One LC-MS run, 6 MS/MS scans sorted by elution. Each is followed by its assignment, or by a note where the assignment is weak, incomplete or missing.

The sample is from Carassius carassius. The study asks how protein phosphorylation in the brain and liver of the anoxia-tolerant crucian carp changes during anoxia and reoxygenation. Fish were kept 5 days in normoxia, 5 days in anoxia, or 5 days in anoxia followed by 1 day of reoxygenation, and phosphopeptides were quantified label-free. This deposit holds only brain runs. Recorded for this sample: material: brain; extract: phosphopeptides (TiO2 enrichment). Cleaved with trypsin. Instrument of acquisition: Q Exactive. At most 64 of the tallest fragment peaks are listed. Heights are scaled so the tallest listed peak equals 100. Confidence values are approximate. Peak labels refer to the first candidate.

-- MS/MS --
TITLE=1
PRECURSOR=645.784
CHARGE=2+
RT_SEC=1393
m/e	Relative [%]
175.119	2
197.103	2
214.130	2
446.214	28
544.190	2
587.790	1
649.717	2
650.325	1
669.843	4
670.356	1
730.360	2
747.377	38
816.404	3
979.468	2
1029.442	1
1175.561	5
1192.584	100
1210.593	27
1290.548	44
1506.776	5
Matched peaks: 175.119 y1; 197.103 b2-17; 214.130 b2; 446.214 b4-98; 544.190 b4; 650.325 y5; 747.377 y6; 816.404 y7-98; 979.468 y8-98
Likeliest peptide: GRYS(ph)PPYQSR (confidence 0.99)
Modifications: phosphorylation on S4
Calculated monoisotopic mass: 1289.5554 Da
Bonds covered: 4 of 9
Neutral mass: 1289.553 Da
Residues whose order the peaks leave open: G1-R2, Y3-S4, P6-S9

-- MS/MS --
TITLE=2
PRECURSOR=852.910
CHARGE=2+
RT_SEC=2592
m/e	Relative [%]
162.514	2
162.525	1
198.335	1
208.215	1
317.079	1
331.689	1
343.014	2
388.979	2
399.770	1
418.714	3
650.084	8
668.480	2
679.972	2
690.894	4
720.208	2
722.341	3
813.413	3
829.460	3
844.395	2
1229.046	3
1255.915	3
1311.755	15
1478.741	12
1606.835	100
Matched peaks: 690.894 y12-98(2+); 829.460 y7; 844.395 precursor-17(2+); 1311.755 y11; 1478.741 y12
Likeliest peptide: (pyro)-QDS(ph)PTKRPALC(cam)IQK (confidence 0.60) or none of these (confidence 0.40)
Neutral mass: 1703.805 Da

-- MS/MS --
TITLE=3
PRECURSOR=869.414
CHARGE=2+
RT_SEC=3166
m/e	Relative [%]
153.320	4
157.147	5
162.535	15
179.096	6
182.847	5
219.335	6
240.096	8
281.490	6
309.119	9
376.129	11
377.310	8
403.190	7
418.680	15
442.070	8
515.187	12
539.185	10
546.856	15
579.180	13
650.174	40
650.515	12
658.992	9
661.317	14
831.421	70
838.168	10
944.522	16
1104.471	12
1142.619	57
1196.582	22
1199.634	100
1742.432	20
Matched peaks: 376.129 b4; 539.185 b5; 579.180 b6-17; 661.317 y6; 831.421 y8; 944.522 y9; 1142.619 y11; 1199.634 y12
Likeliest peptide: M(ox)GGNYGPTIAVQSEAAR (confidence 0.90)
Modifications: oxidation on M1
Calculated monoisotopic mass: 1736.8152 Da
Bonds covered: 6 of 16
Neutral mass: 1736.813 Da
Residues whose order the peaks leave open: M1-N4, P7-T8, A10-V11, Q12-R17

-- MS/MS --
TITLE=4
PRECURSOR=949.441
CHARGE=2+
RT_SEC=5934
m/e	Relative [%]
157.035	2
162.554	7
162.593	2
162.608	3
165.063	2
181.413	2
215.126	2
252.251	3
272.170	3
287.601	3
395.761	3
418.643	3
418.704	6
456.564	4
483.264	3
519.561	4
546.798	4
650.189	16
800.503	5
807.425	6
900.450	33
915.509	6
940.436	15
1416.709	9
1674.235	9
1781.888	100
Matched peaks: 800.503 y7; 807.425 y15-98(2+); 900.450 precursor-98(2+); 915.509 y8; 940.436 precursor-18(2+); 1416.709 y13
Likeliest peptide: EGS(ph)KGESEVDVIAEQLK (confidence 0.75) or EGSKGES(ph)EVDVIAEQLK (confidence 0.15)
The fragments leave the site open.
Neutral mass: 1896.867 Da

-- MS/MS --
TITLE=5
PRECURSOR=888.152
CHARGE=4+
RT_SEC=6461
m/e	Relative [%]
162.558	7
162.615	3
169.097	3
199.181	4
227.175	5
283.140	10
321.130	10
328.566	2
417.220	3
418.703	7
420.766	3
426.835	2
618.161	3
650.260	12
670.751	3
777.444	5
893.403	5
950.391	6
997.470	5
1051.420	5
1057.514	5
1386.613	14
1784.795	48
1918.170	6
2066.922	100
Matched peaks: 169.097 int(AP); 199.181 a2; 227.175 b2; 283.140 int(PAN); 417.220 y4; 997.470 y10; 1386.613 y13; 1784.795 y17; 2066.922 y20
Likeliest peptide: LLSQTNTS(ph)PTSTTAPANPMAVEMESEGLGHGQGR (confidence 0.30) or LLS(ph)QTNTSPTSTTAPANPMAVEMESEGLGHGQGR (confidence 0.05) or LLSQTNTSPTS(ph)TTAPANPMAVEMESEGLGHGQGR (confidence 0.05) or none of these (confidence 0.60)
The fragments leave the site open.
Neutral mass: 3548.579 Da

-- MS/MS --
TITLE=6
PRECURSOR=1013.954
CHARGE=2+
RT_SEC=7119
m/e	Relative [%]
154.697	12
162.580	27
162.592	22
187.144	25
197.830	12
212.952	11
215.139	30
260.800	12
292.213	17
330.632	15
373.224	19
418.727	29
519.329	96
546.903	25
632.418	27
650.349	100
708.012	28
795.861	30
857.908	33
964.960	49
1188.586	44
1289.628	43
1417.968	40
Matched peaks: 187.144 a2; 215.139 b2; 373.224 int(PFK); 519.329 y4; 632.418 y5; 857.908 y15-98(2+); 964.960 precursor-98(2+); 1188.586 y11-98; 1289.628 y12-98
Likeliest peptide: TLYDFTGS(ph)DAEDLPFKK (confidence 0.90)
Modifications: phosphorylation on S8
Calculated monoisotopic mass: 2025.8973 Da
Bonds covered: 3 of 16
Neutral mass: 2025.893 Da
Residues whose order the peaks leave open: T1-L2, Y3-D12, P14-K17